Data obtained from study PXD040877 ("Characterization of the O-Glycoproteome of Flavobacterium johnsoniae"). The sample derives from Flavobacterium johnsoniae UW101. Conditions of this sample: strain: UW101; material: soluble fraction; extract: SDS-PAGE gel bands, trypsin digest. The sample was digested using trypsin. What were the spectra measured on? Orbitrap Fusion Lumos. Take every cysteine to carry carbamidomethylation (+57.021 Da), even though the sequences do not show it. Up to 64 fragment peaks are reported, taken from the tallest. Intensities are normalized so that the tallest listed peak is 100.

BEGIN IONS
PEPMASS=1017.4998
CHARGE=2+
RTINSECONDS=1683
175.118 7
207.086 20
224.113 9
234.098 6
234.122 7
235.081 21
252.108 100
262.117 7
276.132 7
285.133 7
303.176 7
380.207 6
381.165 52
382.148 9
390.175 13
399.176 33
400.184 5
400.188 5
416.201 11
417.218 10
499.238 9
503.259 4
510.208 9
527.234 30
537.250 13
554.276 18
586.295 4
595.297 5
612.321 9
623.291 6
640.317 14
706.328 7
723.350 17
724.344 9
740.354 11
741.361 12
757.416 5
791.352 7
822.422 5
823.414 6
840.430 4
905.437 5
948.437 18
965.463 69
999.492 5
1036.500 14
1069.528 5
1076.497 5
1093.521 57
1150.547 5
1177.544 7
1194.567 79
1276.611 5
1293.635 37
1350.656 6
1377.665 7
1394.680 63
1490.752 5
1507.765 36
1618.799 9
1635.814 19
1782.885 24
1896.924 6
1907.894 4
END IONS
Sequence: HNFQLTVTGAPQWHNQR (0.99)
Mods: none; Elemental formula: C90H132N30O25; Theoretical neutral mass: 2032.9980 Da; Mass error: -6.4 ppm; Intensity explained: 90%; Backbone bonds with an ion: 15 of 16; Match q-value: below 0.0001; Protein match: SusC-like TonB-dependent receptor (Fjoh_0736, A5FLZ8); Location: 308-324; Organism: Flavobacterium johnsoniae
Labelled peaks: 175.118 y1 +R | 303.176 y2 +Q | 417.218 y3 +N | 554.276 y4 +H | 740.354 y5 +W | 965.463 y7 +PQ | 1036.500 y8 +A | 1093.521 y9 +G | 1194.567 y10 +T | 1293.635 y11 +V | 1394.680 y12 +T | 1507.765 y13 +L | 1635.814 y14 +Q | 1782.885 y15 +F | 1896.924 y16 +N | 252.108 b2 +HN | 399.176 b3 +F | 527.234 b4 +Q | 640.317 b5 +L | 741.361 b6 +T | 840.430 b7 +V | 1069.528 b10 +TGA | 400.188 y3-NH3 | 537.250 y4-NH3 | 948.437 y7-NH3 | 1076.497 y9-NH3 | 1177.544 y10-NH3 | 1276.611 y11-NH3 | 1377.665 y12-NH3 | 1490.752 y13-NH3 | 1618.799 y14-NH3 | 234.098 b2-H2O | 235.081 b2-NH3 | 381.165 b3-H2O | 382.148 b3-NH3 | 510.208 b4-NH3 | 623.291 b5-NH3 | 723.350 b6-H2O | 724.344 b6-NH3 | 822.422 b7-H2O | 224.113 a2 | 499.238 a4 | 612.321 a5 | 234.122 NF-CO internal | 262.117 NF internal | 276.132 FQ internal | 390.175 NFQ internal | 503.259 NFQL internal | 791.352 PQWHNQ internal